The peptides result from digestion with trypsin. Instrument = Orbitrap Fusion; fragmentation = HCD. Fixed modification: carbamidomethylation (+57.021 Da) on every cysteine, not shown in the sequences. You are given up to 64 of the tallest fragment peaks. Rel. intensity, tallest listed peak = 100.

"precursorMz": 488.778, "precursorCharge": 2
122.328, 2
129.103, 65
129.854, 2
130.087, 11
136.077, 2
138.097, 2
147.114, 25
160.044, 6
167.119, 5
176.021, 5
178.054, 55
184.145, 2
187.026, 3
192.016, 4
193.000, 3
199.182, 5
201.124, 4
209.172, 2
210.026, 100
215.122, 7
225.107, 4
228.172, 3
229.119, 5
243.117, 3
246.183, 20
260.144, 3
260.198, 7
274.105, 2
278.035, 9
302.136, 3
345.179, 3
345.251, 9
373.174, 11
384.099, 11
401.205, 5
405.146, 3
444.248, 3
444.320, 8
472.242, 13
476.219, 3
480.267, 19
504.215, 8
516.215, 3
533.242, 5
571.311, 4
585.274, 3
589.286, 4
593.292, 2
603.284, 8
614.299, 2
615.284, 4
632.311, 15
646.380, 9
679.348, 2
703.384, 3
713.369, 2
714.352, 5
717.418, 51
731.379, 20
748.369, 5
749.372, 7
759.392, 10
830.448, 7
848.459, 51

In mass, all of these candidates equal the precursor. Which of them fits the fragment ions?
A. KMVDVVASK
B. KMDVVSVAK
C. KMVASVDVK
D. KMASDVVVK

Candidate D, KMASDVVVK. Compare the matched b and y ions: 5 for A, 6 for B, 7 for C and 12 for D.

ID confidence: confident
Annotated peaks: 129.103 y(1)-H2O | 848.459 y(8) | 717.418 y(7) | 147.114 y(1) | 731.379 b(7) | 246.183 y(2) | 480.267 precursor-NH3++ | 632.311 b(6) | 130.087 y(1)-NH3 | 373.174 int. ASDV | 345.251 y(3) | 646.380 y(6) | 444.320 y(4) | 830.448 b(8) | 533.242 b(5) | 714.352 b(7)-NH3 | 401.205 int. SDVV | 615.284 b(6)-NH3 | 405.146 int. MASD | 302.136 int. SDV | 243.117 b(2)-NH3 | 260.144 b(2) | 703.384 a(7) | 228.172 y(2)-H2O | 516.215 b(5)-NH3 | 614.299 b(6)-H2O | 713.369 b(7)-H2O | 274.105 int. ASD